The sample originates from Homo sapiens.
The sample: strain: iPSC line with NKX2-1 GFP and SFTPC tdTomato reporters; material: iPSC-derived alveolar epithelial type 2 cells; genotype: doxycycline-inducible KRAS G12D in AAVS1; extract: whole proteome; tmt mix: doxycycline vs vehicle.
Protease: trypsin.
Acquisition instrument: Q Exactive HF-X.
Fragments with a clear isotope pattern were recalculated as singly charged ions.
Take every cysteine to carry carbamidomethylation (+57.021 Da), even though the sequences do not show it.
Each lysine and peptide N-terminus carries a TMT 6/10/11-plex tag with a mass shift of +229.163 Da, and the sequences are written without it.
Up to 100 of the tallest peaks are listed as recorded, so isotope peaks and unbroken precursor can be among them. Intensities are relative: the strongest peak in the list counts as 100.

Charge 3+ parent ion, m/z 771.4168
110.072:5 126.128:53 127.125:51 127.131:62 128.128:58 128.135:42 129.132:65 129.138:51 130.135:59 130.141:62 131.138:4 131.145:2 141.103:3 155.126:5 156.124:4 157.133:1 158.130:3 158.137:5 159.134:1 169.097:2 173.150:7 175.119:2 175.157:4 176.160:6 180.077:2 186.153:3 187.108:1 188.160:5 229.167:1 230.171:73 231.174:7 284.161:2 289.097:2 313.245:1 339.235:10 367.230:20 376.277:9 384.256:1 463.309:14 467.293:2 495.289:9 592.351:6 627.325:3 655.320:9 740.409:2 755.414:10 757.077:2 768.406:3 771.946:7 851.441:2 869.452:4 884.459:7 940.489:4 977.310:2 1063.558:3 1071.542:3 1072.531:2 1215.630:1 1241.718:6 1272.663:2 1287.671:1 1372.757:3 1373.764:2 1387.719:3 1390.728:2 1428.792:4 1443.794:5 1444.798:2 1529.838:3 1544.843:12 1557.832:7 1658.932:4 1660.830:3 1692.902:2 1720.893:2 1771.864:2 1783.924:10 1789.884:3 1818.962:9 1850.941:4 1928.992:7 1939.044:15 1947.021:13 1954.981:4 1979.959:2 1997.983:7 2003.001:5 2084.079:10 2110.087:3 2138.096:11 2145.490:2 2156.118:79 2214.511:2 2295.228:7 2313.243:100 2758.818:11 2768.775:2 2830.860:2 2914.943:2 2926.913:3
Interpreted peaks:
| m/z | ion |
|---|---|
| 376.277 | y1+ +K |
| 463.309 | y2+ +S |
| 592.351 | y3+ +E |
| 755.414 | y4+ +Y |
| 884.459 | y5+ +E |
| 1241.718 | y6+ +K |
| 1372.757 | y7+ +M |
| 1443.794 | y8+ +A |
| 1544.843 | y9+ +T |
| 367.230 | b1+ +H |
| 495.289 | b2+ +Q |
| 655.320 | b3+ +C |
| 768.406 | b4+ +I |
| 869.452 | b5+ +T |
| 940.489 | b6+ +A |
| 1428.792 | b8+ +MK |
| 1557.832 | b9+ +E |
| 1720.893 | b10+ +Y |
| 1928.992 | y12-NH3+ |
| 851.441 | b5-H2O+ |
| 339.235 | a1+ |
| 467.293 | a2+ |
| 627.325 | a3+ |
| 740.409 | a4+ |
| 1529.838 | a9+ |
| 1692.902 | a10+ |
| 110.072 | imm. H |
| 230.171 | intact tag |
| 126.128 | reporter |
| 127.125 | reporter |
| 127.131 | reporter |
| 128.128 | reporter |
| 128.135 | reporter |
| 129.132 | reporter |
| 129.138 | reporter |
| 130.135 | reporter |
| 130.141 | reporter |
| 131.138 | reporter |
| 131.145 | reporter |
| 231.174 | intact tag iso1 |
| 1373.764 | y7+ iso1 |
| 1444.798 | y8+ iso1 |
Putative peptide: HQCITAMKEYESK [99%]
Chemical formula: C92[13C]12H169N22[15N]3O29S2; Theoretical neutral mass: 2311.2273 Da; Precursor error: +0.5 ppm; Matched intensity: 65%; Bond coverage: 12 of 12; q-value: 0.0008; Protein match: Nuclear pore complex protein Nup98-Nup96 (NUP98, P52948); Protein positions: 186-198; Observed mass: 2311.229 Da; Residues the ladder does not order: none